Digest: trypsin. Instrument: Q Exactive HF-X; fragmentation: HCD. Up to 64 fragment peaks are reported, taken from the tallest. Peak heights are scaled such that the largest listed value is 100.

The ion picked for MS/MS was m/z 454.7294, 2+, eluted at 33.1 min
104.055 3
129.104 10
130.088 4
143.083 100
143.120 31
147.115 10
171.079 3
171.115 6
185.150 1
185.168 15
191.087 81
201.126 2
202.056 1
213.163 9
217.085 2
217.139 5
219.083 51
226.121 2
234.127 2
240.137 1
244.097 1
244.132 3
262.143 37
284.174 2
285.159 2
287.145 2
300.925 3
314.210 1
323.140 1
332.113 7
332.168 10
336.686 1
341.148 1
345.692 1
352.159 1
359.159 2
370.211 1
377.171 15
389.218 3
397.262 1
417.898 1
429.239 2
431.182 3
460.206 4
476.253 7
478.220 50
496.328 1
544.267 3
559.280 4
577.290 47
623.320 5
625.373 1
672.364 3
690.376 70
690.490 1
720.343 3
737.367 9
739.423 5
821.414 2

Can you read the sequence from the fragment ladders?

The precursor is at m/z 454.7294, its charge is 2+, and its neutral mass is 907.444 Da.

y ladder (C-terminus first), start = water + proton (19.018):
y1 147.115: +128.097 = K
y2 262.143: +115.028 = D
y3 377.171: +115.028 = D
y4 478.220: +101.049 = T
y5 577.290: +99.070 = V
y6 690.376: +113.086 = L/I
y7 821.414: +131.038 = M
Intact peptide (MH+) less the final y ion: 87.04 = S

b-ion ladder, read starting at the N-terminus, from a single proton (1.007):
b2 219.083: +218.076 = perhaps A + M(+15.99), or M + S (order unknown)
b3 332.168: +113.085 = L/I

The matching sequence is SMLVTDDK, which has a calculated mass of 907.432 Da. The ladders do not distinguish L from I.

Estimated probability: 0.99
Marked peaks:
104.055 → immonium M
129.104 → y1-H2O
130.088 → y1-NH3
147.115 → y1
185.168 → int(LV-CO)
191.087 → a2
201.126 → int(VT)
213.163 → int(LV)
217.085 → int(TD)
219.083 → b2
244.132 → y2-H2O
262.143 → y2
314.210 → int(LVT)
332.113 → int(TDD)
332.168 → b3
336.686 → y6-H2O^2
345.692 → y6^2
359.159 → y3-H2O
377.171 → y3
429.239 → int(LVTD)
431.182 → int(VTDD)
460.206 → y4-H2O
478.220 → y4
559.280 → y5-H2O
577.290 → y5
672.364 → y6-H2O
690.376 → y6
821.414 → y7